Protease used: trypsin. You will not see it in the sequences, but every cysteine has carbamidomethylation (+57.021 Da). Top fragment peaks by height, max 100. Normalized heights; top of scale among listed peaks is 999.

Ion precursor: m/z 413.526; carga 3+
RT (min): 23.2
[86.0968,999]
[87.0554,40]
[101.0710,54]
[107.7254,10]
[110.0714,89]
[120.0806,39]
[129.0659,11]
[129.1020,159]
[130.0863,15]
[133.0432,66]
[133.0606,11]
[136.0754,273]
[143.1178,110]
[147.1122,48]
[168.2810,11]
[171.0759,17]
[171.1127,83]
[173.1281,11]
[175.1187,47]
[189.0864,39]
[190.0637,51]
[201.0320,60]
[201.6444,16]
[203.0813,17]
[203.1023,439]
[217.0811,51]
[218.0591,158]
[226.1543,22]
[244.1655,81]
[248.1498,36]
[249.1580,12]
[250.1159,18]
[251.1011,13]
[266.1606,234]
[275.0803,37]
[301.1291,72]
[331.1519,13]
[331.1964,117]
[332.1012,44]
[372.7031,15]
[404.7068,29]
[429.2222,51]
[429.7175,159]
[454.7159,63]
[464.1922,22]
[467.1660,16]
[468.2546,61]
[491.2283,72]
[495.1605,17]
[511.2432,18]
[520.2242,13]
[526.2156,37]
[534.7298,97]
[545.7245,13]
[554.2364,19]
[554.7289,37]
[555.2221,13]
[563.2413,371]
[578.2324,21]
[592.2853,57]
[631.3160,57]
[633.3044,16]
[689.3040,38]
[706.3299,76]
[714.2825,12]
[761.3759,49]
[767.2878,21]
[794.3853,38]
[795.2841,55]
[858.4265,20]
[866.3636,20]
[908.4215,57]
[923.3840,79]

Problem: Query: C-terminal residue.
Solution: S = serine.

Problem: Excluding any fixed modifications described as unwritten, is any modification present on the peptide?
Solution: None to report.

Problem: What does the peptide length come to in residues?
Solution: Number of residues: 10.

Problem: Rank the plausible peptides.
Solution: LGCNYYHKPS (confidence 99%)

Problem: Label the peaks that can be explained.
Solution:
  86.0968 imm L/I
  203.1023 y2
  563.2413 y9++
  136.0754 imm Y
  266.1606 internal HK
  218.0591 internal GC
  331.1964 y3
  143.1178 a2
  534.7298 y8++
  110.0714 imm H
  171.1127 b2
  301.1291 internal YH
  133.0432 imm C(cam)
  454.7159 y7++
  468.2546 y4
  631.3160 y5
  592.2853 internal YYHK
  908.4215 y7
  190.0637 internal GC-CO
  429.2222 internal YHK
  332.1012 internal GCN
  87.0554 imm N
  794.3853 y6
  554.7289 y9-NH3++
  526.2156 y8-NH3++
  275.0803 internal CN
  464.1922 internal YYH
  226.1543 internal KP
  578.2324 internal NYYH
  554.2364 y9-H2O++
  495.1605 internal GCNY

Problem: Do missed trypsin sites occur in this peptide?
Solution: Zero.

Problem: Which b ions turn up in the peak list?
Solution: b2.